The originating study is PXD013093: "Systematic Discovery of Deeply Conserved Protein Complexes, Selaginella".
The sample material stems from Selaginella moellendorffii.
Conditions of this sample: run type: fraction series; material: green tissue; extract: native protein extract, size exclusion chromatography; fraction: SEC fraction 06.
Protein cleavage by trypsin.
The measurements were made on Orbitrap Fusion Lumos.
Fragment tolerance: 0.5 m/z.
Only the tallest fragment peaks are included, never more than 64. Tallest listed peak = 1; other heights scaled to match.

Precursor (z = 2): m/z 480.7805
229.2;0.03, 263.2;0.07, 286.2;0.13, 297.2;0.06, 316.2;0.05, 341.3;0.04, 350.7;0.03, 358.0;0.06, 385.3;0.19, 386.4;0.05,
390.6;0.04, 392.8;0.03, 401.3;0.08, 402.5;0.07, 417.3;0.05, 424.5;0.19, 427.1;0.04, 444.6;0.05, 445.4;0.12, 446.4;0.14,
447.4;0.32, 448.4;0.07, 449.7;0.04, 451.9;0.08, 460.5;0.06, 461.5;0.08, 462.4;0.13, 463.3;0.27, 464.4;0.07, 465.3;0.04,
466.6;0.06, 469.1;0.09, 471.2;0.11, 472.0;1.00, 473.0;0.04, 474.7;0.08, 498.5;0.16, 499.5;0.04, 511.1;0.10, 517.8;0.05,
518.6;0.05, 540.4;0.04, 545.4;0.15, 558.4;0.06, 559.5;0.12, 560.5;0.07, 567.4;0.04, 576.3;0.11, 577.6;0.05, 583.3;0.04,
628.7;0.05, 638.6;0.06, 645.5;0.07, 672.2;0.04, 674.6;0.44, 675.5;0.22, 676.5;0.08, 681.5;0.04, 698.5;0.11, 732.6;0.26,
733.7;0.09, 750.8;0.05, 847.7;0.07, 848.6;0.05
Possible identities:
#1 IDSFLPLR (prob. 0.80)
#2 IDSFLPIR (prob. 0.15)
Measured neutral mass: 959.546 Da
Annotation (first sequence): 229.2 is b2 | 316.2 is b3 | 385.3 is y3 | 386.4 is y3 iso1 | 424.5 is y7++ | 445.4 is b4-H2O | 463.3 is b4 | 464.4 is b4 iso1 | 472.0 is prec-H2O++ | 498.5 is y4 | 499.5 is y4 iso1 | 558.4 is b5-H2O | 576.3 is b5 | 732.6 is y6 | 733.7 is y6 iso1 | 847.7 is y7